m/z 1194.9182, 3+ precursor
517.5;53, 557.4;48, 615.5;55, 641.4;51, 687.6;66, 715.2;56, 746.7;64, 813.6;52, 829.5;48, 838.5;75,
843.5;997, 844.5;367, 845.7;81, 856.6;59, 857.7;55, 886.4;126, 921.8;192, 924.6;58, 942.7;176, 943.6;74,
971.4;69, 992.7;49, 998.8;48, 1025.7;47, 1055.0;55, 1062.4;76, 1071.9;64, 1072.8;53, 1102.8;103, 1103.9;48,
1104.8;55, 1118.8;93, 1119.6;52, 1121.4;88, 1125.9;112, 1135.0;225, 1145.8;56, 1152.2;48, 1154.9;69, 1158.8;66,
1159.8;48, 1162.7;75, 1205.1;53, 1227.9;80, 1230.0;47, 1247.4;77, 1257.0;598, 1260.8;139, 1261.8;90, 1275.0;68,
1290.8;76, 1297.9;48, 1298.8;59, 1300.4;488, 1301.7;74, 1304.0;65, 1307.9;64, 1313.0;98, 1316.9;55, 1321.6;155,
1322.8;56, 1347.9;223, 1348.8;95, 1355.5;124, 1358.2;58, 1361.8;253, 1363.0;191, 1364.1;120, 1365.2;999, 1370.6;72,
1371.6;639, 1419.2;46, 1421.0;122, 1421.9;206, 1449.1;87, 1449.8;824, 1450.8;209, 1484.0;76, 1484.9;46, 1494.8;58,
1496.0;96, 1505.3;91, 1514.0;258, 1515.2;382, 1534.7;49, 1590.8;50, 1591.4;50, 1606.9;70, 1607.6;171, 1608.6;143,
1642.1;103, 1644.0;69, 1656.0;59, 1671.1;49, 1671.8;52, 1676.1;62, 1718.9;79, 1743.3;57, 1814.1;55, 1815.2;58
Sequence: GAIEWEGIESGSVEQAVAKFFSASC[Carbamidomethyl]VPGATIEQK 99%
PTMs: carbamidomethylation on C25; Elemental formula: C158H244N40O53S; Matched intensity: 33%; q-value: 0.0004; Precursor neutral mass: 3581.733 Da
Annotated peaks:
517.5,y4
557.4,b5
838.5,b8-H2O
843.5,y8
844.5,y8 iso1
856.6,b8
942.7,y9
943.6,y9 iso1
1102.8,y10
1103.9,y10 iso1
1118.8,b21 2+
1125.9,y21-H2O 2+
1135.0,y21 2+
1227.9,y23 2+
1260.8,y12
1261.8,y12 iso1
1347.9,y13
1348.8,y13 iso1
1355.5,y26-H2O 2+
1361.8,b26-H2O 2+
1421.0,y27 2+
1449.1,y28 2+
1494.8,y14
1514.0,y29 2+
1606.9,y30 2+
1642.1,y15
1644.0,b16
1814.1,b18
1815.2,b18 iso1

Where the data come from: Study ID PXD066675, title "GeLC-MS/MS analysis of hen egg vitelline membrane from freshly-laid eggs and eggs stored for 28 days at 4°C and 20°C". Taxonomy: Gallus gallus. The digest was prepared with trypsin. The spectra were recorded on LTQ Orbitrap Velos. Fragment m/z values are accurate only to about 0.5.